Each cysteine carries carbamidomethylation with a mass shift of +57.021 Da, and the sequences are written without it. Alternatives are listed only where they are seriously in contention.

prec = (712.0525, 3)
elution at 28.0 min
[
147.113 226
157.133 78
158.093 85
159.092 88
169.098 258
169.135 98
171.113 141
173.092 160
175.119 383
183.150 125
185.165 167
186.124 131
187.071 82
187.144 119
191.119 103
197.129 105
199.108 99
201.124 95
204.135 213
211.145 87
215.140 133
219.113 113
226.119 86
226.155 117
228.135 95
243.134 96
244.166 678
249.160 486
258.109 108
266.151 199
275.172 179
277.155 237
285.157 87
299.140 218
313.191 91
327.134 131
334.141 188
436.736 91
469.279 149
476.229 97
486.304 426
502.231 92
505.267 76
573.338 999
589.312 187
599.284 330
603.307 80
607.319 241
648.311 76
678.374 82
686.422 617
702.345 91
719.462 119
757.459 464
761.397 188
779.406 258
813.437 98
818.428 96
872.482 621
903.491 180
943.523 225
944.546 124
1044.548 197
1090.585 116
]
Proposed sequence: ATPTGHTLPPAFADAISPTLR [firm]
Intensity explained: 63% | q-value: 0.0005 | Measured neutral mass: 2133.136 Da | Stretches of unproven order: A1-T2, P3-L8, P9-A11, P18-L20
Explained peaks: 175.119 (y1), 486.304 (y4), 573.338 (y5), 686.422 (y6), 757.459 (y7), 872.482 (y8), 943.523 (y9), 1090.585 (y10), 678.374 (y13 2+), 173.092 (b2), 779.406 (b8), 1044.548 (b11), 158.093 (y1-NH3), 186.124 (y3-H2O 2+), 469.279 (y4-NH3), 648.311 (b7-H2O), 761.397 (b8-H2O), 169.098 (PA internal), 171.113 (TP-CO internal), 183.150 (LP-CO internal), 187.071 (AD internal), 187.144 (TL-CO internal), 191.119 (AF-CO internal), 197.129 (TL-H2O internal), 199.108 (TP internal), 201.124 (IS internal), 211.145 (LP internal), 215.140 (TL internal), 219.113 (AF internal), 258.109 (ADA internal), 266.151 (PPA internal), 334.141 (FAD internal), 502.231 (PAFAD internal), 599.284 (PPAFAD internal), 607.319 (PTGHTL internal)

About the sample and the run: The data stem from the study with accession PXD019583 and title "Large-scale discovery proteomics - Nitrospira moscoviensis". The sample originates from Nitrospira moscoviensis. Sample details: strain: M-1; genome: NZ_CP011801.1; material: cells; medium: NOB mineral salts medium with nitrite; setting: membrane bioreactor, steady state; extract: membrane protein fraction (DDM solubilised). Digestion was done with trypsin. The peptides were measured on Q Exactive.